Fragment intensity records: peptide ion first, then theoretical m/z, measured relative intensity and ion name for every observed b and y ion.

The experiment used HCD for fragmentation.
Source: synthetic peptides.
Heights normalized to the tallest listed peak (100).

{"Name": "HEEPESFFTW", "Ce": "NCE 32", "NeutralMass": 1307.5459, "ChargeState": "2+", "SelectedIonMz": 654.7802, "peaks": [[205.097,100,"y1+"],[267.109,25,"b2+"],[306.145,99,"y2+"],[355.143,4,"b6++"],[396.151,40,"b3+"],[493.204,3,"b4+"],[552.735,10,"b9++"],[622.247,17,"b5+"],[709.279,36,"b6+"],[856.347,87,"b7+"],[1003.416,61,"b8+"],[1104.463,25,"b9+"]]}

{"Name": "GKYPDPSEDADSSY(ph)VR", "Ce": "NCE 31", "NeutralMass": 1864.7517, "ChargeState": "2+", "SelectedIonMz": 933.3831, "peaks": [[175.119,17,"y1+"],[186.124,38,"b2+"],[349.187,55,"b3+"],[561.267,39,"b5+"],[653.253,54,"y11++"],[691.281,30,"y5+"],[710.767,8,"y12++"],[745.352,4,"b7+"],[759.293,72,"y13++"],[806.308,5,"y6+"],[840.825,92,"y14++"],[877.345,24,"y7+"],[992.372,19,"y8+"],[1121.415,4,"y9+"],[1208.447,8,"y10+"],[1305.500,100,"y11+"],[1517.579,49,"y13+"]]}

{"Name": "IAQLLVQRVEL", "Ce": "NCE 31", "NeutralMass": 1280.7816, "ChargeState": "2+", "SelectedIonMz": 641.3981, "peaks": [[132.102,5,"y1+"],[185.128,29,"b2+"],[261.145,4,"y2+"],[313.187,93,"b3+"],[360.213,3,"y3+"],[426.271,41,"b4+"],[461.795,12,"b8++"],[516.314,19,"y4+"],[539.355,14,"b5+"],[549.338,3,"y9++"],[638.424,3,"b6+"],[644.373,49,"y5+"],[743.441,100,"y6+"],[856.525,96,"y7+"],[922.583,6,"b8+"],[969.609,54,"y8+"],[1021.652,8,"b9+"],[1097.668,18,"y9+"],[1150.694,3,"b10+"],[1168.705,15,"y10+"]]}

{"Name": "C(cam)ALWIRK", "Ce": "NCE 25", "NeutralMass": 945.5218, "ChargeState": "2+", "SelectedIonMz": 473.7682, "peaks": [[147.113,12,"y1+"],[232.075,66,"b2+"],[301.692,2,"y4++"],[303.214,12,"y2+"],[345.159,43,"b3+"],[358.234,11,"y5++"],[393.753,9,"y6++"],[400.715,10,"b6++"],[416.298,29,"y3+"],[531.238,7,"b4+"],[602.377,78,"y4+"],[644.323,3,"b5+"],[715.461,100,"y5+"],[786.498,14,"y6+"],[800.424,7,"b6+"]]}

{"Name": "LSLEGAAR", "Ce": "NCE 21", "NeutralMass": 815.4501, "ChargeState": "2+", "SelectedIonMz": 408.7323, "peaks": [[175.119,2,"y1+"],[201.123,46,"b2+"],[246.156,2,"y2+"],[308.674,33,"y6++"],[314.207,3,"b3+"],[317.193,4,"y3+"],[352.190,5,"y7++"],[374.215,64,"y4+"],[443.250,7,"b4+"],[503.257,75,"y5+"],[616.341,100,"y6+"],[703.373,80,"y7+"]]}

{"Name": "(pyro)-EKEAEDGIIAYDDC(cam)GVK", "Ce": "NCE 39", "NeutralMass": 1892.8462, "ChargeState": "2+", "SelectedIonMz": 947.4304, "peaks": [[147.113,32,"y1+"],[240.134,58,"b2+"],[246.181,16,"y2+"],[303.203,28,"y3+"],[369.177,56,"b3+"],[440.214,34,"b4+"],[463.233,100,"y4+"],[569.257,23,"b5+"],[578.260,69,"y5+"],[684.284,9,"b6+"],[693.287,48,"y6+"],[741.305,6,"b7+"],[854.389,8,"b8+"],[856.351,23,"y7+"],[927.388,29,"y8+"],[1040.472,15,"y9+"]]}

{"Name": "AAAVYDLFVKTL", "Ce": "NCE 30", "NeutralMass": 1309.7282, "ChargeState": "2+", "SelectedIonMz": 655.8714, "peaks": [[132.102,5,"y1+"],[143.081,43,"b2+"],[214.119,100,"b3+"],[233.150,25,"y2+"],[313.187,29,"b4+"],[361.245,56,"y3+"],[460.313,16,"y4+"],[476.250,4,"b5+"],[499.781,2,"y8++"],[591.277,5,"b6+"],[607.381,17,"y5+"],[720.465,11,"y6+"],[835.492,18,"y7+"],[851.430,8,"b8+"],[950.498,3,"b9+"],[998.556,49,"y8+"],[1097.624,12,"y9+"],[1168.661,10,"y10+"],[1179.641,3,"b11+"]]}

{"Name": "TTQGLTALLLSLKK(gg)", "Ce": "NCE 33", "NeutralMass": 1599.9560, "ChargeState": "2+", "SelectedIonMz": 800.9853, "peaks": [[203.103,12,"b2+"],[261.156,35,"y1+"],[331.161,5,"b3+"],[388.183,35,"b4+"],[389.251,70,"y2+"],[501.267,12,"b5+"],[502.335,29,"y3+"],[589.367,86,"y4+"],[602.314,5,"b6+"],[673.352,8,"b7+"],[699.938,6,"y12++"],[702.451,67,"y5+"],[786.436,9,"b8+"],[815.535,73,"y6+"],[899.520,6,"b9+"],[928.619,52,"y7+"],[999.656,54,"y8+"],[1100.704,100,"y9+"],[1213.788,18,"y10+"],[1270.809,59,"y11+"],[1398.868,6,"y12+"]]}